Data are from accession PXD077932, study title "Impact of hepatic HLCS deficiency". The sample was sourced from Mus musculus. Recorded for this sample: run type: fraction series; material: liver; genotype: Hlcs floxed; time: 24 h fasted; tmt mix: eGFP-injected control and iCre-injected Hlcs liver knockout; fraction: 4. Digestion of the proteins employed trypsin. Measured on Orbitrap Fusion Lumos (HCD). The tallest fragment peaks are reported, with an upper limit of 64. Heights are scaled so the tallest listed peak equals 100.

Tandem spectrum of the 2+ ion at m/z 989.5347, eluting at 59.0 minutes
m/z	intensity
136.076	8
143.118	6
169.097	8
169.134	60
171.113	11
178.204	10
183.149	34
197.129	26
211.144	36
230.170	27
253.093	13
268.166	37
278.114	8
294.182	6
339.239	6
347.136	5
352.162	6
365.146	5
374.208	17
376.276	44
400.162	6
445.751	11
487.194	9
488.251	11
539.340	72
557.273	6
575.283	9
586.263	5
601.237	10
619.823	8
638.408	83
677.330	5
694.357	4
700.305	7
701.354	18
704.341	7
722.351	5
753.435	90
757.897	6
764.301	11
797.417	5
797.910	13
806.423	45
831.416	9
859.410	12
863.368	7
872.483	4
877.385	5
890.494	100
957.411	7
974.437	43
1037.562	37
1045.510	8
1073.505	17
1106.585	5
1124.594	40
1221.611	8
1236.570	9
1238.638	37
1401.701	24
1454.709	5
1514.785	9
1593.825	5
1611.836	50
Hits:
  VAPVPLYNSFHDVYK[TMT6plex]	99%
Modifications: a TMT 6/10/11-plex tag on K15
Theoretical neutral mass: 1977.0563 Da
Mass error: -0.7 ppm
Matched intensity: 84%
Protein: Kynureninase (Kynu, Q9CXF0)
Taxon: Mus musculus
Measured neutral mass: 1977.055 Da
Peak assignments: 890.494 y5, 753.435 y4, 638.408 y3, 539.340 y2, 169.134 int. PV-28, 1611.836 y11, 806.423 y11^2, 376.276 y1, 1124.594 y7, 268.166 b3, 1037.562 y6, 1238.638 y8, 211.144 int. PL, 183.149 int. PL-28, 230.170 intact tag, 197.129 int. PV, 1401.701 y9, 701.354 y9^2, 374.208 int. PLY, 797.910 y11-17^2, 253.093 int. HD, 488.251 int. PLYN, 171.113 b2, 487.194 int. SFHD, 575.283 int. PLYNS, 1514.785 y10, 278.114 int. YN, 169.097 int. AP, 1221.611 y8-17, 619.823 y8^2, 136.076 imm. Y, 294.182 int. PVP, 400.162 int. FHD, 757.897 y10^2, 143.118 a2, 352.162 int. HDV, 365.146 int. YNS, 1593.825 y11-18, 1106.585 y7-18, 722.351 int. PLYNSF, 347.136 int. YNS-18, 797.417 y11-18^2, 872.483 y5-18